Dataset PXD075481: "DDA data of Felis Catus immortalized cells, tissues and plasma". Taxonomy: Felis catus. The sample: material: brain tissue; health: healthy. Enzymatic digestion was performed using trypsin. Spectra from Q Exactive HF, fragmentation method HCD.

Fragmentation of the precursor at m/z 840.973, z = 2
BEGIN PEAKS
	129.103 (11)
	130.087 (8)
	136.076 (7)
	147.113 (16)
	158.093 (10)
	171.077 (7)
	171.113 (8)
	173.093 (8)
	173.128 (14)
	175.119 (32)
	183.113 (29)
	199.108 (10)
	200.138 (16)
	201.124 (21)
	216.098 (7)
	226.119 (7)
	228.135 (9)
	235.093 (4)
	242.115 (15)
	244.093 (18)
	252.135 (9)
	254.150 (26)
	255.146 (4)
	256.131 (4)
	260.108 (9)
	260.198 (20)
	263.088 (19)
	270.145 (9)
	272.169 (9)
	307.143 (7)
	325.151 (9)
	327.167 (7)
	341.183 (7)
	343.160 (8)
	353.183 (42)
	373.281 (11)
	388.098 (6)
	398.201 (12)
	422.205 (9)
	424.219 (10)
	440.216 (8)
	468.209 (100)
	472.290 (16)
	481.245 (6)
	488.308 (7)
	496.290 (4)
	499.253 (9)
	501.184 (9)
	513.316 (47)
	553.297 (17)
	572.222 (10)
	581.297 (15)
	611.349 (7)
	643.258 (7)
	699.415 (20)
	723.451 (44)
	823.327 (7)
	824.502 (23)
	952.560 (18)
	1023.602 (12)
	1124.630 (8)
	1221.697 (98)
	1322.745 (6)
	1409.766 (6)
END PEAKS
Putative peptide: VTASTPTAQTPIPLQR (99%)
Modifications: none | Chemical formula: C73H125N21O24 | Share of listed intensity explained: 48% | Bonds covered: 10 of 15 | Species: Felis catus | Neutral mass: 1679.931 Da | Order not shown by the fragments: V1-T2, P6-T7, P11-I12, P13-Q15
Annotation: 158.093 = y1-NH3, 171.113 = internal TP-CO, 173.093 = internal TA, 173.128 = a2, 175.119 = y1, 183.113 = b2-H2O, 199.108 = internal TP, 201.124 = b2, 252.135 = internal PTA-H2O, 254.150 = b3-H2O, 270.145 = internal PTA, 327.167 = internal QTP, 341.183 = b4-H2O, 398.201 = internal PTAQ, 496.290 = y4-NH3, 499.253 = internal PTAQT, 513.316 = y4, 611.349 = y11++, 723.451 = y6, 824.502 = y7, 952.560 = y8, 1023.602 = y9, 1221.697 = y11, 1322.745 = y12, 1409.766 = y13